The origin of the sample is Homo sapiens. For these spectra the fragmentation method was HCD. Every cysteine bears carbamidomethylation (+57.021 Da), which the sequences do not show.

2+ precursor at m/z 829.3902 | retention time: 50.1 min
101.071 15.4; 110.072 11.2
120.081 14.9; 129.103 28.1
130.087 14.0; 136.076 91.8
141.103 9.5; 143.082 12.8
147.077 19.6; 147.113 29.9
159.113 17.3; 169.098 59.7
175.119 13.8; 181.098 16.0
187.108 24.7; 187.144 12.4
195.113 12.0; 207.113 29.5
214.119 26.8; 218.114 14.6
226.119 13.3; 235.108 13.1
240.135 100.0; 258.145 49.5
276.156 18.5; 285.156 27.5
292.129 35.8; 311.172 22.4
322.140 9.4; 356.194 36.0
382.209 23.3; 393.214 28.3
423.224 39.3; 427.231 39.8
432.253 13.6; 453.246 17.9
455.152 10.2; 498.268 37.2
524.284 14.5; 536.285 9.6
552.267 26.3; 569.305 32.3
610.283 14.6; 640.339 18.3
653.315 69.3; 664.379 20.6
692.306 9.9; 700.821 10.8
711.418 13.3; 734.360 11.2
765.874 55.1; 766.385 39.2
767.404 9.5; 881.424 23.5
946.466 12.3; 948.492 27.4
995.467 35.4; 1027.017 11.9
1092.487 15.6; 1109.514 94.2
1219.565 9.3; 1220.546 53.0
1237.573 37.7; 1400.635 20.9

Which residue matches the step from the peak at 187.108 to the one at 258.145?
Delta = 71.037; match: alanine (A) (residue mass 71.037).

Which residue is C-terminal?
K, that is, lysine.

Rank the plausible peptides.
VSAYQNNDITEFEK, firm, 99%

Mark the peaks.
* 240.14 = b3-H2O+
* 1109.51 = y9+
* 136.08 = Imm-Y
* 653.32 = y5+
* 169.10 = b2-H2O+
* 1220.55 = y10-NH3+
* 258.15 = b3+
* 423.22 = y3+
* 1237.57 = y10+
* 292.13 = int. YQ
* 995.47 = y8+
* 147.11 = y1+
* 207.11 = int. AY-CO
* 129.10 = y1-H2O+
* 552.27 = y4+
* 187.11 = b2+
* 881.42 = y7+
* 1400.64 = y11+
* 276.16 = y2+
* 159.11 = a2+
* 1092.49 = y9-NH3+
* 101.07 = Imm-Q
* 120.08 = Imm-F
* 610.28 = y10-H2O++
* 130.09 = y1-NH3+
* 235.11 = int. AY
* 700.82 = y11++
* 692.31 = y11-NH3++
* 322.14 = int. SAY
* 1219.57 = y10-H2O+

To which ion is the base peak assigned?
m/z 240.135 represents b3-H2O+, namely the first 3 residues (VSA), charge 1+ after loss of water.

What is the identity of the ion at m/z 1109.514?
The peak at m/z 1109.514 belongs to y9+, i.e. the last 9 residues (NNDITEFEK), charge 1+.

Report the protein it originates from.
COP9 signalosome complex subunit 2 (COPS2, P61201), residues 315 to 328.

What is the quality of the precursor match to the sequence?
Calculated m/z 829.3888 implies an error of +1.6 ppm.